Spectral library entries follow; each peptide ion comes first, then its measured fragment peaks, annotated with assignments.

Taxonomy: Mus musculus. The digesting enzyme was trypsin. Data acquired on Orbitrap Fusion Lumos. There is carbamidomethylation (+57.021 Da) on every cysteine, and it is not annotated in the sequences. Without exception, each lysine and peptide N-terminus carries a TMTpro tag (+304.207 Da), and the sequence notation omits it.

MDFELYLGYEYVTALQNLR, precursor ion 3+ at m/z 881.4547
110.0708=0.04
119.0486=0.04
120.0802=0.12 imm. F
136.0751=0.78 imm. Y
158.0918=0.03 y(1)-NH3
159.0910=0.07
171.1122=0.02 LG internal
175.1182=0.12 y(1)
183.1122=0.03 VT-H2O internal
193.0965=0.11 GY-CO internal
197.1276=0.02
200.1391=0.02 NL-CO internal
201.1226=0.03 VT internal
212.1023=0.02
221.0912=0.07 GY internal
228.1333=0.03 NL internal
230.1693=0.08
242.1492=0.03 LQ internal
243.1077=0.03 QN internal
249.1588=0.06 LY-CO internal
254.1491=0.02
265.1172=0.06 YE-CO internal
277.1541=0.05 LY internal
288.2023=0.04 y(2)
293.1121=0.08 YE internal
305.2135=0.08 cleaved tag
323.2239=0.03
334.1753=0.04 YLG internal
350.1335=0.03 GYE internal
356.1921=0.03 LQN internal
385.2183=0.04 y(3)-NH3
388.2869=0.03
402.2449=0.06 y(3)
414.1991=0.04
418.2974=0.06
436.2538=0.07 b(1)
451.3186=0.17
470.7407=0.05
530.3027=0.11 y(4)
538.3500=0.04
551.2803=0.24 b(2)
598.3879=0.03
643.3870=0.13 y(5)
698.3484=0.16 b(3)
714.4230=0.15 y(6)
799.3940=0.07 a(4)
815.4709=0.39 y(7)
827.3903=1.00 b(4)
912.4791=0.07 a(5)
914.5391=0.29 y(8)
940.4735=0.98 b(5)
1075.5393=0.06 a(6)
1077.6013=0.30 y(9)
1085.5287=0.03 b(6)-H2O
1103.5366=0.33 b(6)
1103.5458=0.08
1116.5276=0.07
1206.6455=0.15 y(10)
1216.6222=0.09 b(7)
1273.6417=0.11 b(8)
1369.7067=0.06 y(11)
1426.7264=0.27 y(12)
1428.7444=0.02
1539.8052=0.04 y(13)
Estimated probability: 99%

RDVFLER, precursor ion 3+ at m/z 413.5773
110.0711=0.16
112.0867=0.12 imm. R-NH3
115.0863=0.14
116.0704=0.14
120.0805=0.38 imm. F
136.0754=0.05
158.0921=0.22 y(1)-NH3
173.1485=0.15
175.1187=1.00 y(1)
187.1073=0.06
221.2099=0.15
222.2133=0.16
230.1698=0.09
233.1644=0.08
243.1336=0.06
252.6820=0.10
269.1240=0.11
287.1342=0.11 y(2)-NH3
304.1612=0.10 y(2)
305.2140=0.23 cleaved tag
322.2406=0.06
323.2245=0.06
336.2366=0.57
348.2563=0.05
376.2510=0.29
376.2875=0.06
400.2185=0.08 y(3)-NH3
404.2824=0.28
417.2452=0.26 y(3)
444.2881=0.08
449.2672=0.21
451.3193=0.22
516.3089=0.08
518.3688=0.14
520.3406=0.09
523.2848=0.10
547.2847=0.05 y(4)-NH3
548.3353=0.11
559.3148=0.31 b(2)-NH3
564.3129=0.40 y(4)
576.3414=0.22 b(2)
580.3062=0.12
639.3657=0.09
651.3703=0.08
653.3745=0.08
658.3826=0.07 b(3)-NH3
663.3815=0.36 y(5)
666.3549=0.06
666.3880=0.07
667.3935=0.09
668.3949=0.19
669.3979=0.19
670.3988=0.39
752.4465=0.07
778.4074=0.33 y(6)
794.4832=0.18 a(4)
822.4780=0.13 b(4)
881.4896=0.06
907.5667=0.08
909.4824=0.07
917.4800=0.06
1066.5713=0.24
1082.5933=0.46
1238.7156=0.07 prec
Estimated probability: 99%

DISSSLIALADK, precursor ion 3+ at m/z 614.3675
120.0804=0.11
157.1331=0.09 IA-CO internal
185.1280=0.07 IA internal
187.1072=0.02
219.1487=0.02
230.1696=0.12
232.1763=0.03
233.1642=0.03
263.1053=0.05
270.1078=0.03
305.2138=0.09 cleaved tag
388.2876=0.06
398.1661=0.04
420.2406=0.13 b(1)
425.3020=0.03
450.3164=0.02
451.3190=0.71 y(1)
533.3243=0.21 b(2)
564.4028=0.20
566.3455=0.53 y(2)
602.3455=0.05 b(3)-H2O
620.3561=0.24 b(3)
637.3826=0.58 y(3)
663.3615=0.03
671.3671=0.07
689.3774=0.18 b(4)-H2O
695.4803=0.02
707.3878=0.11 b(4)
711.4706=0.19
737.5148=0.07
740.3866=0.03
748.4147=0.02
750.4661=0.19 y(4)
758.3989=0.39
766.4249=0.05 a(5)
776.4089=0.93 b(5)-H2O
794.4192=0.70 b(5)
810.5385=0.07
821.5029=0.16 y(5)
822.6035=0.04
850.5987=0.39
871.4822=0.03
879.5079=0.10 a(6)
889.4927=0.48 b(6)-H2O
907.5028=0.85 b(6)
964.5793=0.02
1004.6725=0.05
1020.5866=0.13 b(7)
1063.6292=0.03 a(8)
1091.6260=0.14 b(8)
1119.6995=0.43
1136.7255=0.05
1204.7189=0.03 b(9)
1219.7629=0.09
1247.7574=1.00
1332.8463=0.11
1360.8411=0.40
1370.8015=0.02
1373.8080=0.03
1459.9092=0.15
1528.9303=0.38
1546.9410=0.12
1564.7859=0.02
1627.9977=0.05
Estimated probability: 99%

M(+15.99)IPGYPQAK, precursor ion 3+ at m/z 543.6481
110.0708=0.31
115.0861=0.06
120.0802=0.10
136.0751=0.24 imm. Y
155.0810=0.06
175.1182=0.15
213.0499=0.05
226.1178=0.08
229.1175=0.05
230.0764=0.27
230.1694=0.23
290.1481=0.07
298.1390=0.06
305.2135=0.32 cleaved tag
323.2241=0.38
358.7217=0.06
388.2507=0.09
388.2866=0.15
418.2972=0.20
420.2402=0.11
451.3189=1.00 y(1)
452.2484=0.22 b(1)
456.2921=0.07
501.3350=0.08 b(2)-CH4SO
508.3405=0.18
517.3655=0.14
522.3558=0.38 y(2)
536.2698=0.08
548.3728=0.07
550.3867=0.22
553.2964=0.06
562.3506=0.15
565.3333=0.23 b(2)
579.3768=0.15
633.3880=0.06 y(3)-NH3
649.4557=0.06
655.4097=0.08 b(4)-CH4SO
663.3250=0.10
664.3278=0.35
685.8945=0.05
693.3293=0.14
719.4062=0.08 b(4)
739.3964=0.05
740.3994=0.08
747.4671=0.27 y(4)
754.3671=0.39
777.4120=0.12
790.4780=0.05
793.3986=0.06
853.4352=0.09
883.4689=0.06
982.4778=0.18
989.6401=0.12
1004.6265=0.18
1102.7242=0.06
1132.6825=0.14
1159.7456=0.33
1186.6586=0.13
1229.6982=0.08
1257.6941=0.17
1270.7767=0.15
1287.8030=0.29
1439.8054=0.15
1457.8110=0.12
Estimated probability: 99%